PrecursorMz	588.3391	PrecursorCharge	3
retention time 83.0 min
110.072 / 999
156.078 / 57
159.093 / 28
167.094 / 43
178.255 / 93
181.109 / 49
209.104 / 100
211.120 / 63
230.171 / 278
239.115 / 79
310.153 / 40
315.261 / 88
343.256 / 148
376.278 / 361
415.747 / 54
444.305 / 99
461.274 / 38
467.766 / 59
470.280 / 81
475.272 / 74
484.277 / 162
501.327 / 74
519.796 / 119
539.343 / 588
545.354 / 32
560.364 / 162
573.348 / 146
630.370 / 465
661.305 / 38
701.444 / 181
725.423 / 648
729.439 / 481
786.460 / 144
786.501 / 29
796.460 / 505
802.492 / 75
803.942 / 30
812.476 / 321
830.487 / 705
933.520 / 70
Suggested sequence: [TMT6plex]-ITEGVTHAWYK[TMT6plex]
Reliability: 99%
Alternative assignments: none
PTMs: a TMT 6/10/11-plex tag on the N-terminus and a TMT 6/10/11-plex tag on K11
Molecular formula: C77[13C]8H129N17[15N]2O21
Calculated mass: 1761.9820 Da
Mass error: +7.7 ppm
Bonds covered: 10 of 10
Source protein: Hydrogen:quinone oxidoreductase (Dhaf_2742, B8FWF6)
Location: 298-308
What each peak is: Imm-H (110.072) | Imm-W (159.093) | int(HA-CO) (181.109) | int(HA) (209.104) | int(TH-CO) (211.120) | intact tag (230.171) | int(TH) (239.115) | int(THA) (310.153) | a1 (315.261) | b1 (343.256) | y1 (376.278) | b2 (444.305) | b7-H2O++ (475.272) | b7++ (484.277) | b8++ (519.796) | y2 (539.343) | a3 (545.354) | b3 (573.348) | b4 (630.370) | a5 (701.444) | y3 (725.423) | b5 (729.439) | y4 (796.460) | a6 (802.492) | b6-H2O (812.476) | b6 (830.487) | y5 (933.520)

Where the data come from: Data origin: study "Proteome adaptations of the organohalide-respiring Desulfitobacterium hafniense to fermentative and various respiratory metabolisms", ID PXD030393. Taxon: Desulfitobacterium hafniense DCB-2. Experimental condition: strain: DCB-2; material: cells; extract: OFF-Gel peptide fraction; fraction: 10. Protease used: trypsin. Note that the data were acquired on Orbitrap Fusion Lumos with HCD fragmentation.